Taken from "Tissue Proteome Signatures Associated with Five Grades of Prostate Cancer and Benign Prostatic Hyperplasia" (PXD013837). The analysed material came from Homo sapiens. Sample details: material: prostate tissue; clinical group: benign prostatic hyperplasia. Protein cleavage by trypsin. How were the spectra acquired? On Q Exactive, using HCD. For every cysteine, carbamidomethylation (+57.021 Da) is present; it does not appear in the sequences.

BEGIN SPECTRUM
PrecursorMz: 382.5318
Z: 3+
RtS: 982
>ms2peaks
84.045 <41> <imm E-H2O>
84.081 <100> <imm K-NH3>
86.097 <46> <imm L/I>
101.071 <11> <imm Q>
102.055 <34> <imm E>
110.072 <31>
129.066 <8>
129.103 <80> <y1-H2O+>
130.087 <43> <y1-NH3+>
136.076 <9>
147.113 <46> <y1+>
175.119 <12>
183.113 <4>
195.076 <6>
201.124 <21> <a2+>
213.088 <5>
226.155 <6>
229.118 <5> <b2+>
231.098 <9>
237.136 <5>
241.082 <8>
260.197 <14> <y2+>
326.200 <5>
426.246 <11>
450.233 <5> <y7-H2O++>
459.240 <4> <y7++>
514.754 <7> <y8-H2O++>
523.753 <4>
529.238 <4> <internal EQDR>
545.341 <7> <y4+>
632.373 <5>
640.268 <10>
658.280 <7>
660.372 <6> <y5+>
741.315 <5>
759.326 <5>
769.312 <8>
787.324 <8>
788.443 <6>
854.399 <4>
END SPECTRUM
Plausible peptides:
1) VEEQDREIK (high, 99%)
Formula: C47H80N14O19; Theoretical neutral mass: 1144.5724 Da; Error: +1.0 ppm; Explained intensity: 72%; Taxon: Homo sapiens; Precursor neutral mass: 1144.574 Da; Residues the ladder does not order: V1-E2, E3-Q4, R6-E7